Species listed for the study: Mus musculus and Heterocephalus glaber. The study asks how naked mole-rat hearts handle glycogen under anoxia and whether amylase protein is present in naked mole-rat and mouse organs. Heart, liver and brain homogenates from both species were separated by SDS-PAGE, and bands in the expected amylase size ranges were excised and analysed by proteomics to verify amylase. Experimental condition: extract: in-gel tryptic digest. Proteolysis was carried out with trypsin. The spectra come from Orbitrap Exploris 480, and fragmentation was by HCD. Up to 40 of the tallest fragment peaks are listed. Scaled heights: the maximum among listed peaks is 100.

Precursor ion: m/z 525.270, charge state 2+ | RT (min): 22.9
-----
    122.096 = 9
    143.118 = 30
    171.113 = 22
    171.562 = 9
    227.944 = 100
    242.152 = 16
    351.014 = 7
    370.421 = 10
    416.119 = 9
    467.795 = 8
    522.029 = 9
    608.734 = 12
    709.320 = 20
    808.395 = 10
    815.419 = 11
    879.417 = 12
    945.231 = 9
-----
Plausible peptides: {"GLAVNM(ox)VDSK": "90%"}
Modifications: oxidation on M6
Chemical formula: C43H76N12O16S
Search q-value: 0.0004
Peaks accounted for:
* 143.12 = a(2)
* 171.11 = b(2)
* 709.32 = y(6)
* 242.15 = b(3)
* 879.42 = y(8)
* 808.40 = y(7)